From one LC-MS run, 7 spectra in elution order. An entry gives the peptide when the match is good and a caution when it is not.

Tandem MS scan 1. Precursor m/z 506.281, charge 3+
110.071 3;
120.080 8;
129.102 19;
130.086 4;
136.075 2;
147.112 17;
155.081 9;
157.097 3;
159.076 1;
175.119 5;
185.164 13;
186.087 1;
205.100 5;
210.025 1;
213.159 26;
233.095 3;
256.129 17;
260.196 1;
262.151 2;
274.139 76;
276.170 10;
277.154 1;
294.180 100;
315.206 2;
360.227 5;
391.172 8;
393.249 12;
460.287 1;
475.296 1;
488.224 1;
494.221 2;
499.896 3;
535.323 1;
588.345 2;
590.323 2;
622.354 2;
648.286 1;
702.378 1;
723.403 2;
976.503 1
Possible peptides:
  LGELKDSAIDTAKR [fairly confident]
Backbone bonds with an ion: 5 of 13
Annotated peaks:
y1	175.119
y5	590.323
y9	976.503
y13(2+)	702.378
y4	475.296

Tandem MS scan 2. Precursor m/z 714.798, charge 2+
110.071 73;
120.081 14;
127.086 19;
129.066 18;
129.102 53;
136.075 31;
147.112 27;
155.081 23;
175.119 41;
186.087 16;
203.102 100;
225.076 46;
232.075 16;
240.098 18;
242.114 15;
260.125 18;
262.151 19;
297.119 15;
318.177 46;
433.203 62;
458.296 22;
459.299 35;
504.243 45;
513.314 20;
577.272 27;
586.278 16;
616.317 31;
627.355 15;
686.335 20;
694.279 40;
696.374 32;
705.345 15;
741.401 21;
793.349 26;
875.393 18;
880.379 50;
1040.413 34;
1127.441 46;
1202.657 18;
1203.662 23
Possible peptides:
  LGMSC(cam)SVEEC(cam)TR [confident]
Backbone bonds with an ion: 6 of 11
Annotated peaks:
y7	880.379
y9	1127.441
y1	175.119
y5	694.279
y8	1040.413
y6	793.349

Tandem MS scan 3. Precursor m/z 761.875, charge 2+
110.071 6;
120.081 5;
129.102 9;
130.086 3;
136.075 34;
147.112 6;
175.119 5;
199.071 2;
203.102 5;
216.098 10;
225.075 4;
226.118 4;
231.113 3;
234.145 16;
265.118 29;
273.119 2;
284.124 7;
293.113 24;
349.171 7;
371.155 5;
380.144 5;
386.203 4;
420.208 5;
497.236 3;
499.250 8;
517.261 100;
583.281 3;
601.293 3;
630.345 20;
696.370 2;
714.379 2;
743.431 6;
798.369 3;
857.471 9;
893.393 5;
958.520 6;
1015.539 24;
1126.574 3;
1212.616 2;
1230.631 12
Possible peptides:
  YESQGTNLLPADSK [confident]
Backbone bonds with an ion: 12 of 13
Annotated peaks:
y5	517.261
Y immonium	136.075
a2	265.118
y10	1015.539
b2	293.113
y6	630.345
y2	234.145
y12	1230.631
int. SQ	216.098
y1-H2O	129.102
y8	857.471
y5-H2O	499.250
y3	349.171
int. PAD	284.124
y9	958.520
y1	147.112
y7	743.431
y4	420.208
b8	893.393
int. PADS	371.155
b3	380.144
int. GTNL	386.203
y1-NH3	130.086
y11-NH3	1126.574
y12-H2O	1212.616
int. SQG	273.119

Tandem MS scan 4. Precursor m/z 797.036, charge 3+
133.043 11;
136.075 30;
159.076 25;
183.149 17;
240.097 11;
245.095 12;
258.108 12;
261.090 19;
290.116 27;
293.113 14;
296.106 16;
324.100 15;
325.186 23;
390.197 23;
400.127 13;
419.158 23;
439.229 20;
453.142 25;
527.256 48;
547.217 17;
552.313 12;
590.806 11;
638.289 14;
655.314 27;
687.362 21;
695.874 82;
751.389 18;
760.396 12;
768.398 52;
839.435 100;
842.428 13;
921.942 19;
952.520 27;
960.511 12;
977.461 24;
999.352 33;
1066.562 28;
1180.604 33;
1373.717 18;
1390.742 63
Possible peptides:
  TGMEQC(cam)YEPLNNLAIQHNEK [tentative]
  TGMEQC(cam)YEPLNNLALQHNEK [tentative]
These differ only by I and L, which have the same mass.
Annotated peaks (first sequence):
y7	839.435
y12(2+)	695.874
y12	1390.742
y6	768.398
y4	527.256
b8	999.352
y10	1180.604
Y immonium	136.075
y9	1066.562
b3	290.116
y8	952.520
y5	655.314
int. C(cam)YE	453.142
b2	159.076
y16-NH3(2+)	977.461
b4	419.158
y3	390.197
int. PLN	325.186
y12-NH3(2+)	687.362
int. PLNN	439.229
int. ME	261.090
y15(2+)	921.942
y12-NH3	1373.717
y13-H2O(2+)	751.389
b5	547.217
int. C(cam)Y-CO	296.106
int. C(cam)Y	324.100
y5-NH3	638.289
int. YE	293.113
y13(2+)	760.396
int. PLNNL	552.313
int. EQ	258.108
C(cam) immonium	133.043
y10(2+)	590.806
int. EQ-H2O	240.097

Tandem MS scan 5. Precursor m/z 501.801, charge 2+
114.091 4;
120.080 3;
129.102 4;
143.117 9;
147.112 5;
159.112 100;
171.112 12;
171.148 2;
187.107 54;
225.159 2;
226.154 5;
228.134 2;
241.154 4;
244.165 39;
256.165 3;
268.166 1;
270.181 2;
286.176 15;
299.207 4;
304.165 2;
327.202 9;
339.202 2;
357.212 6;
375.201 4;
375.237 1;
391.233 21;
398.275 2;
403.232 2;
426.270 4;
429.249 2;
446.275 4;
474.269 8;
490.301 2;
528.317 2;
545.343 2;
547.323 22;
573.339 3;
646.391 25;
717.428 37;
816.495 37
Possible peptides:
  SVVAVGVFPK [confident]
Backbone bonds with an ion: 8 of 9
Annotated peaks:
a2	159.112
b2	187.107
y2	244.165
y7	717.428
y8	816.495
y6	646.391
y5	547.323
y3	391.233
b3	286.176
int. VA	171.112
int. VAVG	327.202
int. VA-CO	143.117
b4	357.212
y1	147.112
y2-H2O	226.154
y1-H2O	129.102
F immonium	120.080
int. VGV	256.165
b4-H2O	339.202
y4	490.301
int. VVA	270.181
int. AVG	228.134
int. VGVF	403.232
int. GVF	304.165
b3-H2O	268.166

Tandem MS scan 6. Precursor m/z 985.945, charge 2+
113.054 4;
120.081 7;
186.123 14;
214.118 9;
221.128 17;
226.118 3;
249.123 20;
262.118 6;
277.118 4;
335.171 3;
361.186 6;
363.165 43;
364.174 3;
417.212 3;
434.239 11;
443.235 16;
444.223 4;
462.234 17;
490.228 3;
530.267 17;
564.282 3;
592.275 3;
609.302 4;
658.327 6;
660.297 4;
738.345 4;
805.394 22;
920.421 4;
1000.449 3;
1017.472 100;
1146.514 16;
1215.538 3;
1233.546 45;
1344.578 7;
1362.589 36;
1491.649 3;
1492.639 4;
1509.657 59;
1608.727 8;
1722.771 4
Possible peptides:
  TFNVFESEPDFQSPNGR [confident]
Backbone bonds with an ion: 12 of 16
Annotated peaks:
y9	1017.472
y13	1509.657
y11	1233.546
b3	363.165
y12	1362.589
y7	805.394
b2	249.123
y5	530.267
a2	221.128
b4	462.234
y10	1146.514
y4	443.235
int. NV-CO	186.123
a4	434.239
int. NV	214.118
y14	1608.727
F immonium	120.081
y12-H2O	1344.578
y6	658.327
int. FNV	361.186
int. FN	262.118
b5	609.302
int. FE	277.118
y13-NH3	1492.639
y8	920.421
b6	738.345
y15	1722.771
b4-H2O	444.223
y11-H2O	1215.538
y9-NH3	1000.449
b5-NH3	592.275
y13-H2O	1491.649
a3	335.171
int. NVFE	490.228

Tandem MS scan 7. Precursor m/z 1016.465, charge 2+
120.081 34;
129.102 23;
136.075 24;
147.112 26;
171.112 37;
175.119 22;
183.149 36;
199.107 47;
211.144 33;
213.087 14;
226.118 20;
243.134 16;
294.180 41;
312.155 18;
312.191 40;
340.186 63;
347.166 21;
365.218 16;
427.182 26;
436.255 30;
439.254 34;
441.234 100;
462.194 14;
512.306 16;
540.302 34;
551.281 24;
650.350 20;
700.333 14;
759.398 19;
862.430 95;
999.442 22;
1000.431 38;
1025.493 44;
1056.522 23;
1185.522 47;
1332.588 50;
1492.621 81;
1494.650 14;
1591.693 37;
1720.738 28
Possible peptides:
  TPIEVC(cam)FC(cam)YPDVDAAFK [confident]
Backbone bonds with an ion: 14 of 16
Annotated peaks:
b4	441.234
y8	862.430
y12	1492.621
int. PIE	340.186
y11	1332.588
b2	199.107
y10	1185.522
y9	1025.493
y2	294.180
b3	312.191
a2	171.112
y13	1591.693
int. PI-CO	183.149
b5	540.302
int. PIEV	439.254
F immonium	120.081
int. PI	211.144
y4	436.255
y14	1720.738
y1	147.112
int. PDVD	427.182
y5	551.281
Y immonium	136.075
y1-H2O	129.102
y6	650.350
int. PDV	312.155
int. IE	243.134
y3	365.218
a5	512.306
b6	700.333
int. PD	213.087

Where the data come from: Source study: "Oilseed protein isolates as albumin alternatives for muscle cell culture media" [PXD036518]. Conditions of this sample: organism: Brassica napus; material: rapeseed protein isolate; extract: alkaline extraction, acid precipitation, soluble at pH 7.2, ultrafiltration 3 kDa. The digestion used trypsin. MS instrument: Orbitrap Exploris 480 | fragmentation: HCD.